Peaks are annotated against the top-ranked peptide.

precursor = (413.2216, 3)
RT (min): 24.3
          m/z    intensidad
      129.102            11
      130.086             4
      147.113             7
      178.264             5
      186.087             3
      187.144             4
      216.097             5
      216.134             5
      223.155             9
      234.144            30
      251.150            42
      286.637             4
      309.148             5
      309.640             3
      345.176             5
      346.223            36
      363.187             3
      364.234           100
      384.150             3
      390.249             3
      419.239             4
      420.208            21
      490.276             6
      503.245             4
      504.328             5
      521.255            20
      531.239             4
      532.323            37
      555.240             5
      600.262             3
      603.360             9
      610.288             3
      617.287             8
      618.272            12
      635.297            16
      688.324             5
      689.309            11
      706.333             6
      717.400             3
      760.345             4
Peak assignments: 147.113 [y(1) +K], 234.144 [y(2) +S], 363.187 [y(3) +E], 420.208 [y(4) +G], 521.255 [y(5) +T], 635.297 [y(6) +N], 706.333 [y(7) +A], 251.150 [b(2) +HL], 364.234 [b(3) +I], 532.323 [b(5) +PA], 603.360 [b(6) +A], 717.400 [b(7) +N], 129.102 [y(1)-H2O], 130.086 [y(1)-NH3], 216.134 [y(2)-H2O], 345.176 [y(3)-H2O], 503.245 [y(5)-H2O], 617.287 [y(6)-H2O], 618.272 [y(6)-NH3], 309.148 [y(6)-H2O++], 309.640 [y(6)-NH3++], 688.324 [y(7)-H2O], 689.309 [y(7)-NH3], 760.345 [y(8)-NH3], 346.223 [b(3)-H2O], 223.155 [a(2)], 504.328 [a(5)], 186.087 [AN internal], 216.097 [NT internal]
Suggested sequence: HLIPAANTGESK (prob. 0.99)
Modifications: none | Molecular formula: C53H88N16O18 | Theoretical neutral mass: 1236.6463 Da | Intensity explained: 91% | Bond coverage: 9 of 11 | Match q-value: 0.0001 | Protein: 14-3-3 protein epsilon (YWHAE, A0A096P296) | Neutral mass: 1236.643 Da

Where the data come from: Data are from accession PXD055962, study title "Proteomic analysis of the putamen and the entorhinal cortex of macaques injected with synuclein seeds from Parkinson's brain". The sample: organism: Papio (baboon). The proteins were cleaved with trypsin. The mass spectrometer used was Orbitrap Fusion Lumos, with HCD as the fragmentation method.